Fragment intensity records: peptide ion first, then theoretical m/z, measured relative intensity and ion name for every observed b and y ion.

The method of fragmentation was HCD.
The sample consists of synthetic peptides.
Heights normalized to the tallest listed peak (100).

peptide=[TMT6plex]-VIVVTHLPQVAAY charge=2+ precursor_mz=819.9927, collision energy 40
182.081 8 y1
253.118 9 y2
324.155 1 y3
329.239 58 b1
439.787 70 b6^2
442.323 73 b2
496.329 19 b7^2
541.391 84 b3
544.855 3 b8^2
608.884 7 b9^2
640.460 70 b4
648.335 2 y6
741.507 100 b5
878.566 15 b6
991.650 6 b7

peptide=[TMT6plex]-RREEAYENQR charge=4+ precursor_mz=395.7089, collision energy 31
175.119 37 y1
224.477 19 b3^3
267.491 100 b4^3
271.690 11 b2^2
291.170 34 b5^3
303.178 44 y2
345.524 27 b6^3
388.538 58 b7^3
400.732 47 b4^2
417.220 70 y3
426.553 16 b8^3
436.251 51 b5^2
469.239 8 b9^3
517.783 39 b6^2
546.263 33 y4
582.304 40 b7^2
639.325 7 b8^2
780.363 6 y6

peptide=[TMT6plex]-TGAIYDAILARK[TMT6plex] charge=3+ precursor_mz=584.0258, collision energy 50
331.218 17 b1
358.753 2 y4^2
376.276 44 y1
388.239 35 b2
450.813 10 y6^2
459.276 100 b3
508.327 2 y7^2
532.377 2 y2
572.361 71 b4
589.858 1 y8^2
603.414 4 y3
716.498 4 y4
735.424 12 b5
829.582 2 y5
850.451 77 b6
900.619 12 y6
921.488 16 b7
1015.646 5 y7
1034.572 3 b8
1178.709 6 y8
1291.794 2 y9

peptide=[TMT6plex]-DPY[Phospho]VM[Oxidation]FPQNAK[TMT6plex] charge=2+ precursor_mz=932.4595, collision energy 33
345.197 100 b1
376.276 12 y1
442.250 1 b2
447.313 7 y2
561.356 7 y3
685.280 4 b3
689.414 2 y4
760.365 3 y10^2
784.348 4 b4
786.467 28 y5
931.383 2 b5
1078.452 3 b6
1080.571 1 y7
1519.722 4 y10

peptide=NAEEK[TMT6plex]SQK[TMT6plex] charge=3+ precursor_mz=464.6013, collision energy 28
186.087 31 b2
315.130 15 b3
376.276 47 y1
401.219 14 b5^2
474.816 36 y4^2
504.334 22 y2
539.337 67 y5^2
591.366 47 y3
603.858 100 y6^2

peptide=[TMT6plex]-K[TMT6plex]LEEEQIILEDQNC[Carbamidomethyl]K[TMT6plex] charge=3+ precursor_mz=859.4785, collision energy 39
294.218 7 b1^2
350.760 5 b2^2
376.276 21 y1
415.281 26 b3^2
479.802 32 b4^2
536.306 20 y2
544.324 65 b5^2
587.428 17 b1
608.353 100 b6^2
650.349 14 y3
664.895 14 b7^2
700.512 5 b2
721.437 3 b8^2
778.408 11 y4
829.555 11 b3
893.435 9 y5
958.597 14 b4
1022.477 8 y6
1087.640 24 b5
1135.562 8 y7
1215.698 20 b6
1248.646 3 y8
1328.783 4 b7

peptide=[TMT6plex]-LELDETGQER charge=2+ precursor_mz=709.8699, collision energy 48
175.119 100 y1
304.162 12 y2
343.254 51 b1
432.220 7 y3
472.297 89 b2
489.242 16 y4
585.381 25 b3
590.289 32 y5
700.408 88 b4
719.332 47 y6
829.450 21 b5
834.359 6 y7
930.498 4 b6
947.443 8 y8
987.520 4 b7
1076.485 4 y9

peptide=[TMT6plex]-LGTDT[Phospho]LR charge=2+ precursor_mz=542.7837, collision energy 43
175.119 100 y1
288.203 45 y2
343.254 30 b1
400.276 17 b2
501.323 22 b3
616.350 53 b4

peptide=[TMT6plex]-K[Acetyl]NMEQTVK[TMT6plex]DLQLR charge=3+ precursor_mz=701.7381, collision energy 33
175.119 45 y1
288.203 8 y2
323.183 3 b3^2
387.704 4 b4^2
400.276 21 b1
416.262 3 y3
451.734 2 b5^2
501.319 4 y6^2
502.258 2 b6^2
514.319 12 b2
529.346 79 y4
550.853 6 y7^2
601.377 7 y8^2
644.373 12 y5
645.359 11 b3
665.406 22 y9^2
729.927 5 y10^2
730.421 18 b8^2
774.402 18 b4
787.934 100 b9^2
795.448 4 y11^2
844.476 12 b10^2
852.469 18 y12^2
902.460 5 b5
908.506 23 b11^2
965.048 21 b12^2
1001.630 3 y6
1003.508 4 b6
1201.747 2 y8

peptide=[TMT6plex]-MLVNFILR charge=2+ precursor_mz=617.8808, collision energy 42
175.119 94 y1
288.203 11 y2
361.211 37 b1
401.287 6 y3
474.295 42 b2
548.355 11 y4
573.363 37 b3
662.398 13 y5
687.406 100 b4
761.467 14 y6
834.474 53 b5
874.551 19 y7
947.559 10 b6

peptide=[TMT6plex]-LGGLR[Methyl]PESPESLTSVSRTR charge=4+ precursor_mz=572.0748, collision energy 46
175.119 100 y1
260.154 9 y4^2
276.167 28 y2
309.688 11 y5^2
343.254 45 b1
353.204 11 y6^2
370.753 24 b5^2
400.276 35 b2
403.728 11 y7^2
419.279 5 b6^2
457.297 92 b3
460.270 15 y8^2
483.800 72 b7^2
503.786 21 y9^2
519.300 27 y4
527.316 89 b8^2
568.307 8 y10^2
570.381 40 b4
575.843 8 b9^2
616.833 20 y11^2
618.368 12 y5
640.364 64 b10^2
660.349 18 y12^2
683.880 42 b11^2
705.400 23 y6
773.397 12 y14^2
806.448 17 y7

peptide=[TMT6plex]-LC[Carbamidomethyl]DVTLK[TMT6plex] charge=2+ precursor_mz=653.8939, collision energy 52
343.254 54 b1
376.276 44 y1
489.360 13 y2
503.285 20 b2
590.407 10 y3
618.312 100 b3
689.476 3 y4
717.380 8 b4
818.428 3 b5

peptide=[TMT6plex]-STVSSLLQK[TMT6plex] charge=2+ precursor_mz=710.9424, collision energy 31
317.202 52 b1
376.276 89 y1
418.250 51 b2
504.334 77 y2
517.318 64 b3
604.350 48 b4
617.418 67 y3
691.382 55 b5
730.502 33 y4
804.466 75 b6
817.534 47 y5
904.567 100 y6
917.551 76 b7
1003.635 40 y7
1045.609 50 b8
1104.683 44 y8

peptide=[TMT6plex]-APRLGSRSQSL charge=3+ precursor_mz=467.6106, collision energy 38
132.102 62 y1
219.134 48 y2
277.684 67 b3^2
301.207 100 b1
334.226 5 b4^2
406.253 8 b6^2
424.235 36 y8^2
527.820 76 b8^2
550.812 30 y10^2
677.358 14 y6
734.379 66 y7
847.463 34 y8